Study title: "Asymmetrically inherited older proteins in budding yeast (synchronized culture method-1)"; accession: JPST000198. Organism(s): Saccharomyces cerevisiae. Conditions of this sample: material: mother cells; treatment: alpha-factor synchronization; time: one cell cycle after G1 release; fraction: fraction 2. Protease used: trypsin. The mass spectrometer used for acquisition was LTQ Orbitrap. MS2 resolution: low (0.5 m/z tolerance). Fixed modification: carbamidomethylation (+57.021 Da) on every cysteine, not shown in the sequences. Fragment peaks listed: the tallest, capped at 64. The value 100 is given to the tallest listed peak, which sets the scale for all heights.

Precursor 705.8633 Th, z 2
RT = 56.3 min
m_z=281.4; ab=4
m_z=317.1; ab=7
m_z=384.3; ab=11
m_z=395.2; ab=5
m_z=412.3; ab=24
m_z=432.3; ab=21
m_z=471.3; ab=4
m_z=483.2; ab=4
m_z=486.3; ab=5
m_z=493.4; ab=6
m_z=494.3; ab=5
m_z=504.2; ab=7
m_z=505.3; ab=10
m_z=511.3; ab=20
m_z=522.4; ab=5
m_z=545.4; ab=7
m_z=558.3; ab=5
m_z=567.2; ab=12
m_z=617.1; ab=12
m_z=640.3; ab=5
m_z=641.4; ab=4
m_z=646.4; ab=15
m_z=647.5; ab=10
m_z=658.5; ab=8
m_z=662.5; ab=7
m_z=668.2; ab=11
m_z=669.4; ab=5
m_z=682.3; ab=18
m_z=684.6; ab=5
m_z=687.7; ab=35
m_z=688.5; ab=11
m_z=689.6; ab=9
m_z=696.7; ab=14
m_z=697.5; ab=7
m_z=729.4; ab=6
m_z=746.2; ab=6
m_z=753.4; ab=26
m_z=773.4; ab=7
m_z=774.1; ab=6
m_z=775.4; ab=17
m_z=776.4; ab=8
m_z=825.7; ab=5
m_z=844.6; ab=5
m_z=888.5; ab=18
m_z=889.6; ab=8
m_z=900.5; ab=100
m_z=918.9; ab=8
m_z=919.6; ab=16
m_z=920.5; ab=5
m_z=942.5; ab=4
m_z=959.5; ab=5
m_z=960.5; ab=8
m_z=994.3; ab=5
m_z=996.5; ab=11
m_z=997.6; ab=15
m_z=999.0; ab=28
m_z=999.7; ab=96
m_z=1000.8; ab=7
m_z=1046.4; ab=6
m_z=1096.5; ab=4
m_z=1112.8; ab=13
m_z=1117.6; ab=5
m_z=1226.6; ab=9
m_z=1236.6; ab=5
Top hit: SPNIVFADADLDK[+6.0201] (almost certain, 99%)
PTMs: a heavy SILAC label on K13; Bonds covered: 8 of 12; Precursor neutral mass: 1409.712 Da
Assigned peaks: a4 at 384.3; b4-NH3 at 395.2; b4 at 412.3; a5 at 483.2; b5-H2O at 493.4; b5 at 511.3; y5 at 567.2; b6-H2O at 640.3; b6 at 658.5; y12++ at 662.5; y6 at 682.3; precursor-H2O++ at 696.7; b7 at 729.4; y7 at 753.4; b8 at 844.6; y8 at 900.5; y9 at 999.7; y9 isotope at 1000.8; y10 at 1112.8; y11 at 1226.6